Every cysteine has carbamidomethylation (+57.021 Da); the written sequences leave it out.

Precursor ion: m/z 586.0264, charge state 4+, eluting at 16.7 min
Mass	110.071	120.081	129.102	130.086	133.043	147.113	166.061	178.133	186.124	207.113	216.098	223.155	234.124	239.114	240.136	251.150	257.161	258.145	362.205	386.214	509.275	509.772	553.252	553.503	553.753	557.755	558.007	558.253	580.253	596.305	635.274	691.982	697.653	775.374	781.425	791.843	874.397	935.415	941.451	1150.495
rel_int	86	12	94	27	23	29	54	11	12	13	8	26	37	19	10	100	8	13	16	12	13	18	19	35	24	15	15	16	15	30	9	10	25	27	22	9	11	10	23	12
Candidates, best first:
1. IHTGARPYECSQCGKSFSQK [0.90]
Mods: only the fixed ones | Calculated mass: 2340.0739 Da | Error: +1.1 ppm | Order not shown by the fragments: T3-Q12, G14-K15, S18-Q19
Ion assignments:
251.150 → b(2)
129.102 → y(1)-H2O
110.071 → H immonium
596.305 → y(5)
147.113 → y(1)
130.086 → y(1)-NH3
223.155 → a(2)
697.653 → y(18)^3+
941.451 → y(8)
133.043 → C(cam) immonium
781.425 → y(7)
239.114 → int. HT
362.205 → y(3)
558.253 → y(19)^4+ iso2
557.755 → y(19)^4+
558.007 → y(19)^4+ iso1
258.145 → y(2)-NH3
509.275 → y(4)
186.124 → int. GK
386.214 → int. TGAR
120.081 → F immonium
216.098 → int. SQ
257.161 → y(2)-H2O

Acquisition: Experimental condition: run type: standard. MS2 fragmentation method: HCD. Material: synthetic peptides.